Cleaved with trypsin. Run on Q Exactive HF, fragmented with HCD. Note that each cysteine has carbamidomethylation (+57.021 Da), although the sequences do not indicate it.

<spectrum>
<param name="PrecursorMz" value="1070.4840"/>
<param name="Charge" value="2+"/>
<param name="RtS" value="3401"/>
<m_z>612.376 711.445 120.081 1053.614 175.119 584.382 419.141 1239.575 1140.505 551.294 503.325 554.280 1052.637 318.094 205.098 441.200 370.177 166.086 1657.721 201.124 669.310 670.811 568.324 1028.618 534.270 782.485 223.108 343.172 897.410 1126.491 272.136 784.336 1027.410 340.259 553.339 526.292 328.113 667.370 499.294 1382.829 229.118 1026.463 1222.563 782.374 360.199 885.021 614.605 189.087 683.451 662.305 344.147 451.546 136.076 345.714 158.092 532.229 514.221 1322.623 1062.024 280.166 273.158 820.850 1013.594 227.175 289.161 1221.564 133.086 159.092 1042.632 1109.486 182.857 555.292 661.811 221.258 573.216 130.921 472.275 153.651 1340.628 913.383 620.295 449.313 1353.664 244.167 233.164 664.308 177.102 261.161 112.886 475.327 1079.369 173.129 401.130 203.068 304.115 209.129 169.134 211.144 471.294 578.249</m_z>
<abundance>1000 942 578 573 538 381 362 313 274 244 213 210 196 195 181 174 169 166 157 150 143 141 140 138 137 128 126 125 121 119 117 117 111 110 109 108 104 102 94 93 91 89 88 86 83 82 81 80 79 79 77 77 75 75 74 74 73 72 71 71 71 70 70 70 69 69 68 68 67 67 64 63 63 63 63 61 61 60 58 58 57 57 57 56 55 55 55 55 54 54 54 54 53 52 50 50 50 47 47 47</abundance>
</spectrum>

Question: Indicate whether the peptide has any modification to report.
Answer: Modifications to report: none.

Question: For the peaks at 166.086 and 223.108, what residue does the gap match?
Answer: The two peaks differ by 57.022; this matches glycine (G), residue mass 57.021.

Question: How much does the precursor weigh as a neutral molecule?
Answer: The m/z less the proton mass (1.00728), all multiplied by 2, is 2138.953 Da.

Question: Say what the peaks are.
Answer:
166.086: y1 +F
223.108: y2 +G
370.177: y3 +F
211.144: b2 +IP
441.200: b4 +DD
554.280: b5 +L
667.370: b6 +L
1026.463: b9 +DDE
1140.505: b10 +N
1239.575: b11 +V
1340.628: b12 +T
1657.721: b15 +SDD
205.098: y2-H2O
1221.564: b11-H2O
1322.623: b12-H2O
304.115: int. TSD
318.094: int. SDD
328.113: int. PDD
344.147: int. DDL
419.141: int. TSDD
669.310: int. PDDLLD
120.081: immonium F
1222.563: b11-H2O M+1

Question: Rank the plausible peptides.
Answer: IPDDLLDDENVTSDDLFGF
Probability correct: 99%

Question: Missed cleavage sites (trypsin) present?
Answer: Missed cleavages: none.

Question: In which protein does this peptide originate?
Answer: Glucokinase-1 (GLK1, P17709), residues 113 to 131.

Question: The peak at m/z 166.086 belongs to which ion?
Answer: What appears at m/z 166.086 is y1, namely the last residue (F), charge 1+.